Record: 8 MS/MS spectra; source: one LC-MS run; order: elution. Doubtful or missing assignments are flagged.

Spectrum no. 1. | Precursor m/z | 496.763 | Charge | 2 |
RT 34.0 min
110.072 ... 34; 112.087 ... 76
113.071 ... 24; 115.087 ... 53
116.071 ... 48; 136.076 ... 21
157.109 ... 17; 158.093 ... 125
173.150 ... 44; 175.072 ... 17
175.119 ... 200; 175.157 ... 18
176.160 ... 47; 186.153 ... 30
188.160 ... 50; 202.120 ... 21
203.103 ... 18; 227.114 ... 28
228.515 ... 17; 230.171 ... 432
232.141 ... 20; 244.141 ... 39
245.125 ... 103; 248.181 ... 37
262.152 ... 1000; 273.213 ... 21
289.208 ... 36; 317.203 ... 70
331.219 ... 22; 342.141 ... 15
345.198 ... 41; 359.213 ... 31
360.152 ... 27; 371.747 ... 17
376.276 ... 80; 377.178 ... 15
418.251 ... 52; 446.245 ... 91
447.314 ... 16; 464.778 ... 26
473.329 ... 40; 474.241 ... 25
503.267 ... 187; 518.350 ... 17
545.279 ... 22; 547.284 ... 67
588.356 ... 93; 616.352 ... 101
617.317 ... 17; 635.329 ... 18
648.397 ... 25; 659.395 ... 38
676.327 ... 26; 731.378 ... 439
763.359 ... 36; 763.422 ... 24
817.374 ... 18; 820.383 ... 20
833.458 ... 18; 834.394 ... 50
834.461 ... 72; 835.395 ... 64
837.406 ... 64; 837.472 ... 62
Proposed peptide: (tmt)-SEGLDSR, 99%
Molecular formula: C37[13C]4H70N11[15N]O16; Explained intensity: 69%; Order taken from the database: none
Fragment annotation: 112.087 (immonium R-NH3), 157.109 (y1-H2O), 158.093 (y1-NH3), 175.119 (y1), 230.171 (cleaved tag), 244.141 (y2-H2O), 245.125 (y2-NH3), 262.152 (y2), 289.208 (a1), 317.203 (b1), 360.152 (y3-NH3), 377.178 (y3), 418.251 (a2), 446.245 (b2), 503.267 (b3), 547.284 (y5), 588.356 (a4), 616.352 (b4), 676.327 (y6), 731.378 (b5)

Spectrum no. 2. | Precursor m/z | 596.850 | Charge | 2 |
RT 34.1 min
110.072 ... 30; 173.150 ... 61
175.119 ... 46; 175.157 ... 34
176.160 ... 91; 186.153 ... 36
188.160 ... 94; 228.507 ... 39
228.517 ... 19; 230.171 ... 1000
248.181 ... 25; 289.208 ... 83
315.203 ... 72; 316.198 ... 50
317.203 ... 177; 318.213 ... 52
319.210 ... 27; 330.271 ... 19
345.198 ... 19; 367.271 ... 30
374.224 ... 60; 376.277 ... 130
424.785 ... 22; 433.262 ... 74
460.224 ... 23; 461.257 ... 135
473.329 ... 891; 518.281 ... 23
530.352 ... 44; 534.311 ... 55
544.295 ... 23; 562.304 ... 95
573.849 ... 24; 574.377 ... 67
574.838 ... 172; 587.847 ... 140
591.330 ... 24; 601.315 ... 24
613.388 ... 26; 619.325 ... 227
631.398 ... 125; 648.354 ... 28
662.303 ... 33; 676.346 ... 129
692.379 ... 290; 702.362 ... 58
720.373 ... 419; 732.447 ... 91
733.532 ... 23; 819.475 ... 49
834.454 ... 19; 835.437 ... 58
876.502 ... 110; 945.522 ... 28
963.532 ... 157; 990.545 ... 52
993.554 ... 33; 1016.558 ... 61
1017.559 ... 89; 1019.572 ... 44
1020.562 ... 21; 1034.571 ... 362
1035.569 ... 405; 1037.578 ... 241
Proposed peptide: (tmt)-SGSTGTPK(tmt), 99%
Molecular formula: C45[13C]8H91N11[15N]2O17; Explained intensity: 61%; Order taken from the database: none
Fragment annotation: 230.171 (cleaved tag), 289.208 (a1), 317.203 (b1), 374.224 (b2), 376.277 (y1), 433.262 (a3), 461.257 (b3), 473.329 (y2), 534.311 (a4), 544.295 (b4-H2O), 562.304 (b4), 574.377 (y3), 587.847 (parent-H2O^2+), 591.330 (a5), 601.315 (b5-H2O), 613.388 (y4-H2O), 619.325 (b5), 631.398 (y4), 692.379 (a6), 702.362 (b6-H2O), 720.373 (b6), 732.447 (y5), 819.475 (y6), 876.502 (y7)

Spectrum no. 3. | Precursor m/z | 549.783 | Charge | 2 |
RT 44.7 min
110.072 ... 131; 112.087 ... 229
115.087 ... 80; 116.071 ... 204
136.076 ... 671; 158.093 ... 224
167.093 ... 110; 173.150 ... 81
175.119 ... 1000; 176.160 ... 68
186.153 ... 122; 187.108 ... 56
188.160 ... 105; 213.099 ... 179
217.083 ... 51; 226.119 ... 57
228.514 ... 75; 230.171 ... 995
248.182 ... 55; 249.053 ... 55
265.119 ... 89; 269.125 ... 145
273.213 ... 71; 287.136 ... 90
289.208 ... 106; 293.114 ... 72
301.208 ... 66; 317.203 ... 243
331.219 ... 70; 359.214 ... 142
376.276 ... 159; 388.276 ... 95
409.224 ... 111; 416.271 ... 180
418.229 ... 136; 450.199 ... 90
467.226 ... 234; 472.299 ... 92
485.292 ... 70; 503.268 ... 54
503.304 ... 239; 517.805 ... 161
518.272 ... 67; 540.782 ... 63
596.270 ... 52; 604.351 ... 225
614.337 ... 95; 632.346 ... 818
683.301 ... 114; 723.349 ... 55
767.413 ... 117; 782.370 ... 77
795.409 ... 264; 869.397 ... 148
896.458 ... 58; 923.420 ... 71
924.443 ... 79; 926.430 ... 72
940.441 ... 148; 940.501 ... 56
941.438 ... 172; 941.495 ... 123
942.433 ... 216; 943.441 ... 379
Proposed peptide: (tmt)-SVSEYER, 99%
Molecular formula: C44[13C]4H76N11[15N]O17; Explained intensity: 61%; Order taken from the database: none
Fragment annotation: 112.087 (immonium R-NH3), 136.076 (immonium Y), 158.093 (y1-NH3), 175.119 (y1), 187.108 (VS internal), 217.083 (SE internal), 230.171 (cleaved tag), 265.119 (EY-CO internal), 287.136 (y2-NH3), 289.208 (a1), 293.114 (EY internal), 317.203 (b1), 388.276 (a2), 416.271 (b2), 450.199 (y3-NH3), 467.226 (y3), 485.292 (b3-H2O), 503.304 (b3), 540.782 (parent-H2O^2+), 596.270 (y4), 604.351 (a4), 614.337 (b4-H2O), 632.346 (b4), 683.301 (y5), 767.413 (a5), 782.370 (y6), 795.409 (b5)

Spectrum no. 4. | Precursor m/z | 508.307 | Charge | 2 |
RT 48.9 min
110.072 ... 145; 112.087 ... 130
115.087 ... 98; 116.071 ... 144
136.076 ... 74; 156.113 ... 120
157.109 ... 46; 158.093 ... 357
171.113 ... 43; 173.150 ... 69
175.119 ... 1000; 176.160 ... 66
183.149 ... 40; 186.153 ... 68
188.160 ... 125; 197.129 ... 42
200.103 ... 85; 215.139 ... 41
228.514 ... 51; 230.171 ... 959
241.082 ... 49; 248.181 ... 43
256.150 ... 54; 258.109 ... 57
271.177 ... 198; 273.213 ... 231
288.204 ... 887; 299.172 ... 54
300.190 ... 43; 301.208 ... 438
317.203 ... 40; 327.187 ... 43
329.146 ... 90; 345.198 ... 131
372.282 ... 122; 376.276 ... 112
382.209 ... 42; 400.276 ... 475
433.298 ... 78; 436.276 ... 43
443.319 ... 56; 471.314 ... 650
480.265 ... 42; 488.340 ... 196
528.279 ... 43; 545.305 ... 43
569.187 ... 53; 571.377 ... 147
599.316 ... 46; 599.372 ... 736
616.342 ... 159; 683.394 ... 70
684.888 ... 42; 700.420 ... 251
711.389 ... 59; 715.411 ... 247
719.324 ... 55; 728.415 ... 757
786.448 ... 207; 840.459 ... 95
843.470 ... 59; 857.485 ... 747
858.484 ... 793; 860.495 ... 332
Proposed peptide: (tmt)-AVAQELR, 99%
Molecular formula: C41[13C]4H79N12[15N]O13; Explained intensity: 65%; Order taken from the database: none
Fragment annotation: 112.087 (immonium R-NH3), 157.109 (y1-H2O), 158.093 (y1-NH3), 171.113 (VA internal), 175.119 (y1), 200.103 (AQ internal), 230.171 (cleaved tag), 258.109 (QE internal), 271.177 (y2-NH3), 273.213 (a1), 288.204 (y2), 299.172 (VAQ internal), 301.208 (b1), 329.146 (AQE internal), 372.282 (a2), 400.276 (b2), 443.319 (a3), 471.314 (b3), 528.279 (y4-NH3), 545.305 (y4), 571.377 (a4), 599.316 (y5-NH3), 599.372 (b4), 616.342 (y5), 700.420 (a5), 711.389 (b5-NH3), 715.411 (y6), 728.415 (b5)

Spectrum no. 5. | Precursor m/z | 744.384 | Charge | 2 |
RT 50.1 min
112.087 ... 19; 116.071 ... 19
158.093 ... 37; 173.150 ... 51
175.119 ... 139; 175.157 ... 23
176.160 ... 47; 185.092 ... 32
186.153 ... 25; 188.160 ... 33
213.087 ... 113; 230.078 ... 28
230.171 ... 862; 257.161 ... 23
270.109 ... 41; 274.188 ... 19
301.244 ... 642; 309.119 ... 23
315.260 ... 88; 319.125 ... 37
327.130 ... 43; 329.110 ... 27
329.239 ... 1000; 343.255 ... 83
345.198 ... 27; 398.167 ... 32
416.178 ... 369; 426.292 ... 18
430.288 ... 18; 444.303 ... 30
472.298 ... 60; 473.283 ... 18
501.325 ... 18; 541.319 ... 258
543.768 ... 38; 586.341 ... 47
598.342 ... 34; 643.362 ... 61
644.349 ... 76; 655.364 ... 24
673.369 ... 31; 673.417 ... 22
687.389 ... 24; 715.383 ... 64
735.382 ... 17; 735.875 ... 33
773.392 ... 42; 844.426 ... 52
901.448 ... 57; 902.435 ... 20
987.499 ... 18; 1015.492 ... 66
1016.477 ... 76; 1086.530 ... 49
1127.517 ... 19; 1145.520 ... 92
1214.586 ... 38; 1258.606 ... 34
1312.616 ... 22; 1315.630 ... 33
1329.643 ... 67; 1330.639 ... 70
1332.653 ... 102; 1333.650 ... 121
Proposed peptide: (tmt)-IENEEGNAQVR, 99%
Molecular formula: C58[13C]4H103N18[15N]O23; Explained intensity: 38%; Order taken from the database: none
Fragment annotation: 112.087 (immonium R-NH3), 158.093 (y1-NH3), 175.119 (y1), 230.171 (cleaved tag), 257.161 (y2-NH3), 274.188 (y2), 315.260 (a1), 343.255 (b1), 444.303 (a2), 472.298 (b2), 473.283 (y4), 586.341 (b3), 644.349 (y6), 687.389 (a4), 715.383 (b4), 735.382 (parent-H2O^2+), 735.875 (parent-NH3^2+), 773.392 (y7), 844.426 (b5), 901.448 (b6), 902.435 (y8), 987.499 (a7), 1015.492 (b7), 1016.477 (y9), 1086.530 (b8), 1127.517 (y10-H2O), 1145.520 (y10), 1214.586 (b9)

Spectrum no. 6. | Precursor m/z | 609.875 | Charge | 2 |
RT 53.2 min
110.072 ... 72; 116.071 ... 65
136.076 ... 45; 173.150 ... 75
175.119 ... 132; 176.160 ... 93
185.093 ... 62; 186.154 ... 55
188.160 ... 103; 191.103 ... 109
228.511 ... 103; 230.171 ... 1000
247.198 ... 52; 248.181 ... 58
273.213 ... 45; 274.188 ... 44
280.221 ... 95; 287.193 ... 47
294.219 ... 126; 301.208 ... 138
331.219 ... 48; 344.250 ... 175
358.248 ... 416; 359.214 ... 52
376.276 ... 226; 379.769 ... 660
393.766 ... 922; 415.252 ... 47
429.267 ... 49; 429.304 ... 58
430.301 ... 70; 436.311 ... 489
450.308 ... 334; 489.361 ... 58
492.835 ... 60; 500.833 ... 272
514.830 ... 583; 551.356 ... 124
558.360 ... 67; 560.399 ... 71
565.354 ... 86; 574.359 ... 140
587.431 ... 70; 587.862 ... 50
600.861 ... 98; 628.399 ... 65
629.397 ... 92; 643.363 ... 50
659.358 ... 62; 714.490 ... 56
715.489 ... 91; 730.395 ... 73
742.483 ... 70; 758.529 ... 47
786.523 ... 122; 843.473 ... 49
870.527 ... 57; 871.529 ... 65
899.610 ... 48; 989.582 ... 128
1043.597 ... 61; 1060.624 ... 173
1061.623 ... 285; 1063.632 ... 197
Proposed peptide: (tmt)-AQETALK(tmt), 60%
Fragment annotation: 230.171 (cleaved tag), 273.213 (a1), 301.208 (b1), 376.276 (y1), 429.267 (b2), 489.361 (y2), 560.399 (y3), 659.358 (b4), 730.395 (b5), 843.473 (b6)

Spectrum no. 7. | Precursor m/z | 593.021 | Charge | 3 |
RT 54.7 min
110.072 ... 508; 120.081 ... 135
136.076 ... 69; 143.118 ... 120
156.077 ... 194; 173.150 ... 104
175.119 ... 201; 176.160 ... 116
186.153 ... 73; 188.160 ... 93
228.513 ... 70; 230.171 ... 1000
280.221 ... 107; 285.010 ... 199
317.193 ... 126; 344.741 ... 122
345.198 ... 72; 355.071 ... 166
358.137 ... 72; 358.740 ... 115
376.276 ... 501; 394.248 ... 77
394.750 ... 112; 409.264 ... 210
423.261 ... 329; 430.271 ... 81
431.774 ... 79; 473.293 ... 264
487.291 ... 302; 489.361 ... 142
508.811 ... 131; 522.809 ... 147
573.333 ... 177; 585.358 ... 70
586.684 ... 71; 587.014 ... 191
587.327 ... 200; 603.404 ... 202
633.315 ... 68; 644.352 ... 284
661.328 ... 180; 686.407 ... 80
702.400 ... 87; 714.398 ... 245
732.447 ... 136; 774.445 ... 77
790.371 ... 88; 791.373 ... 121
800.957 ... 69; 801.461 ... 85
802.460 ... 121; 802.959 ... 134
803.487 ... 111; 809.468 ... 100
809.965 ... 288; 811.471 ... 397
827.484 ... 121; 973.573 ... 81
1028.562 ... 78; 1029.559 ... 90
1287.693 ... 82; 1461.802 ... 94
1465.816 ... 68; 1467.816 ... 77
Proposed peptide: (tmt)-K(tmt)EEQAENLK(tmt) at M+1, 99%
Molecular formula: C69[13C]12H137N16[15N]3O24; Explained intensity: 38%; Order taken from the database: K1-E2
Fragment annotation: 230.171 (cleaved tag), 358.740 (b2^2+), 376.276 (y1), 423.261 (b3^2+), 487.291 (b4^2+), 489.361 (y2), 522.809 (b5^2+), 586.684 (parent-H2O^3+), 587.014 (parent-NH3^3+), 587.327 (b6^2+), 603.404 (y3), 644.352 (b7^2+), 732.447 (y4), 803.487 (y5), 973.573 (b4), 1287.693 (b7)

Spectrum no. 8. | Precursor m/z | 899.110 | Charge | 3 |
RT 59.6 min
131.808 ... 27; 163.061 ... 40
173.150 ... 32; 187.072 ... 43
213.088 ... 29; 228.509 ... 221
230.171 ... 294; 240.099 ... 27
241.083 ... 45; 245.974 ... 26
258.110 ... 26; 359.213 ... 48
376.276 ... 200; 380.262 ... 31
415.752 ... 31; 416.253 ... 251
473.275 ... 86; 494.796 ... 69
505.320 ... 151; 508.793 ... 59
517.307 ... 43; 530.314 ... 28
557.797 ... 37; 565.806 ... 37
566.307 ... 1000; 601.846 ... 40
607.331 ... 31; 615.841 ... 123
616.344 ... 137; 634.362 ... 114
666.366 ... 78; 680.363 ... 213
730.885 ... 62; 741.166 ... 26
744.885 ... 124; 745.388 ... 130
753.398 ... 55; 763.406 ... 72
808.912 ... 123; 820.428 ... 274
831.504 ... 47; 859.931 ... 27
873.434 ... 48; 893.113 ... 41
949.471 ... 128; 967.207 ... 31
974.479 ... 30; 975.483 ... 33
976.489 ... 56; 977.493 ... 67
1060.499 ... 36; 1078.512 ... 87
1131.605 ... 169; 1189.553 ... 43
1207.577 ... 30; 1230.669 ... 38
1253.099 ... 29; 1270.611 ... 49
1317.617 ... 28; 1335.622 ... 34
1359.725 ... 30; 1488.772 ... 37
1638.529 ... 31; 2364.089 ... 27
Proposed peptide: (tmt)-EK(tmt)DNADVEEQEEGEEEK(tmt) at M+1, 99%
Molecular formula: C103[13C]12H183N24[15N]3O46; Explained intensity: 76%; Order taken from the database: K2-D3
Fragment annotation: 187.072 (AD internal), 230.171 (cleaved tag), 240.099 (EQ-H2O internal), 258.110 (EQ internal), 359.213 (b1), 376.276 (y1), 416.253 (b3^2+), 473.275 (b4^2+), 505.320 (y2), 508.793 (b5^2+), 557.797 (b6-NH3^2+), 566.307 (b6^2+), 607.331 (b7-NH3^2+), 615.841 (b7^2+), 616.344 (b7^2+ isotope), 634.362 (y3), 680.363 (b8^2+), 744.885 (b9^2+), 745.388 (y4-H2O), 763.406 (y4), 808.912 (b10^2+), 820.428 (y5), 831.504 (b3), 873.434 (b11^2+), 893.113 (parent-NH3^3+), 949.471 (y6), 1060.499 (y7-H2O), 1078.512 (y7), 1131.605 (b6), 1189.553 (y8-NH3), 1230.669 (b7), 1335.622 (y9), 1359.725 (b8), 1488.772 (b9)

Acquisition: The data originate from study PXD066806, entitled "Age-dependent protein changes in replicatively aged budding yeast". In terms of species, the sample is from Saccharomyces cerevisiae. Nuclei isolated with a kit, bead-beaten in urea buffer, reduced, alkylated, methanol/chloroform precipitated, trypsin digested, C18 desalted, TMT labelled and pooled; nano C18 LC, 2 h gradient, Q Exactive HF-X, HCD MS2. Sample details: strain: BY4743 (diploid); material: isolated nuclei. Cleavage enzyme: trypsin.